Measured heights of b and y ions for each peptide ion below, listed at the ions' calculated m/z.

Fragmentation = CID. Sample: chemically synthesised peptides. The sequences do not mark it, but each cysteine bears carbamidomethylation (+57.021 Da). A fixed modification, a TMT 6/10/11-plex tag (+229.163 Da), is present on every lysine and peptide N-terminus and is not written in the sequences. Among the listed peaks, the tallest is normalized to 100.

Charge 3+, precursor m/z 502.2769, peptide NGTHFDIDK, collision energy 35
320.174 | 30 b4++
344.213 | 1 b1+
376.276 | 18 y1+
393.708 | 14 b5++
401.235 | 3 b2+
433.745 | 3 y5++
451.222 | 100 b6++
491.303 | 30 y2+
507.764 | 4 b7++
565.277 | 8 b8++
604.387 | 24 y3+
639.341 | 20 b4+
719.414 | 28 y4+
866.482 | 8 y5+

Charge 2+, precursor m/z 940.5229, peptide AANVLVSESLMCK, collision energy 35
301.207 | 8 b1+
372.244 | 10 b2+
376.276 | 19 y1+
486.287 | 40 b3+
536.306 | 21 y2+
542.272 | 8 y7++
585.356 | 51 b4+
648.349 | 1 y9++
667.347 | 26 y3+
697.883 | 4 y10++
698.440 | 69 b5+
780.431 | 13 y4+
797.508 | 60 b6+
867.463 | 37 y5+
884.540 | 13 b7+
996.506 | 16 y6+
1013.583 | 14 b8+
1083.538 | 100 y7+
1100.615 | 14 b9+
1182.606 | 48 y8+
1213.699 | 7 b10+
1295.690 | 51 y9+
1344.740 | 11 b11+
1394.758 | 10 y10+
1504.770 | 6 b12+
1508.801 | 11 y11+
1579.839 | 9 y12+

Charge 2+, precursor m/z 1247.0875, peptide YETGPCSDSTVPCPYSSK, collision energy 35
376.276 | 1 y1+
393.234 | 2 b1+
463.308 | 3 y2+
522.276 | 6 b2+
550.340 | 5 y3+
623.324 | 4 b3+
680.345 | 4 b4+
810.456 | 19 y5+
937.429 | 2 b6+
970.487 | 3 y6+
1024.461 | 2 b7+
1067.539 | 100 y7+
1139.488 | 40 b8+
1166.608 | 8 y8+
1226.520 | 2 b9+
1267.655 | 2 y9+
1327.567 | 14 b10+
1354.687 | 28 y10+
1426.636 | 43 b11+
1469.714 | 2 y11+
1556.746 | 2 y12+
1683.719 | 5 b13+
1813.830 | 3 y14+
1870.851 | 4 y15+
1943.835 | 2 b15+
1971.899 | 3 y16+

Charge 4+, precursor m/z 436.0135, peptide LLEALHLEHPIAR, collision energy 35
175.119 | 3 y1+
228.650 | 100 y4++
246.156 | 19 y2+
297.180 | 3 y5++
324.851 | 30 y8+++
343.254 | 3 b1+
359.240 | 23 y3+
361.701 | 3 y6++
362.545 | 8 y9+++
386.224 | 33 y10+++
418.243 | 21 y7++
429.239 | 17 y11+++
453.784 | 9 b6++
456.338 | 34 b2+
486.772 | 50 y8++
510.326 | 9 b7++
543.314 | 6 y9++
574.847 | 50 b8++
578.833 | 8 y10++
585.381 | 18 b3+
593.352 | 3 y5+
643.354 | 57 y11++
656.418 | 19 b4+
699.896 | 1 y12++
722.394 | 4 y6+
769.502 | 12 b5+
835.478 | 2 y7+
906.561 | 1 b6+
1019.645 | 2 b7+
1148.688 | 3 b8+

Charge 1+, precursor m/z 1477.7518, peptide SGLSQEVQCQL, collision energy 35
487.308 | 9 b3+
548.250 | 2 y4+
574.340 | 11 b4+
647.318 | 1 y5+
702.398 | 27 b5+
831.441 | 100 b6+
904.419 | 2 y7+
930.509 | 89 b7+
991.451 | 2 y8+
1058.568 | 94 b8+
1161.557 | 4 y10+
1218.599 | 45 b9+
1346.657 | 92 b10+

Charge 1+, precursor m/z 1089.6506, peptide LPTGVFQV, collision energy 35
343.254 | 12 b1+
393.213 | 2 y3+
440.307 | 2 b2+
541.355 | 7 b3+
598.376 | 17 b4+
697.445 | 52 b5+
747.404 | 100 y7+
844.513 | 43 b6+
972.572 | 70 b7+